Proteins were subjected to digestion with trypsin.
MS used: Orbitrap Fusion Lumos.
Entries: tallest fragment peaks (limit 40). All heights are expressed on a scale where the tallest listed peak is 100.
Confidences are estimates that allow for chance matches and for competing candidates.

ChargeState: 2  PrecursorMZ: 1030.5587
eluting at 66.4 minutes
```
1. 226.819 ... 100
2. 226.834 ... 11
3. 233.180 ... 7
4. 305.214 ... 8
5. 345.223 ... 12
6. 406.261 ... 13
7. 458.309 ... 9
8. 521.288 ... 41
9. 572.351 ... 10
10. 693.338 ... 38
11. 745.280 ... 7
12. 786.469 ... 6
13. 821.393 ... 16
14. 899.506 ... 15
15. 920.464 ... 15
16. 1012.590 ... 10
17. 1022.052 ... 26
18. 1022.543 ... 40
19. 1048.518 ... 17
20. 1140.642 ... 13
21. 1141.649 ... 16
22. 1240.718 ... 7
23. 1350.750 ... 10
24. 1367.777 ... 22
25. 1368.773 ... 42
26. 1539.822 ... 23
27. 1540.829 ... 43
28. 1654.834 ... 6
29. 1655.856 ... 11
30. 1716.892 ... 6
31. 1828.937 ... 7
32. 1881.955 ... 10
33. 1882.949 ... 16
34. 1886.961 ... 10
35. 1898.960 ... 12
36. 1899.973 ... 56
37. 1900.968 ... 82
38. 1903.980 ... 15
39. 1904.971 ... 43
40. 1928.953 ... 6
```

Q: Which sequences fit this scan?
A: (tmtpro)-TDGDQVQINNVNILGR
How sure: very high, 99%

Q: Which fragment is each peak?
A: b2 521.29 | b4 693.34 | parent-NH3^2+ 1022.05 | y14 1539.82 | y12 1367.78 | b7 1048.52 | y10 13C 1141.65 | b5 821.39 | y8 899.51 | b6 920.46 | y10 1140.64 | b1 406.26 | y3 345.22 | y12-NH3 1350.75 | y9 1012.59 | y5 572.35 | y4 458.31 | cleaved tag 305.21 | y15 1654.83

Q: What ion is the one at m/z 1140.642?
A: Identity of m/z 1140.642: y10 - the last 10 residues (QINNVNILGR), charge 1+.

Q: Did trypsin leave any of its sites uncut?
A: Count: 0.

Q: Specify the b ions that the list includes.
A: b1, b2, b4, b5, b6 and b7.

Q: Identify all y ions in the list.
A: y3, y4, y5, y8, y9, y10, y12, y14 and y15.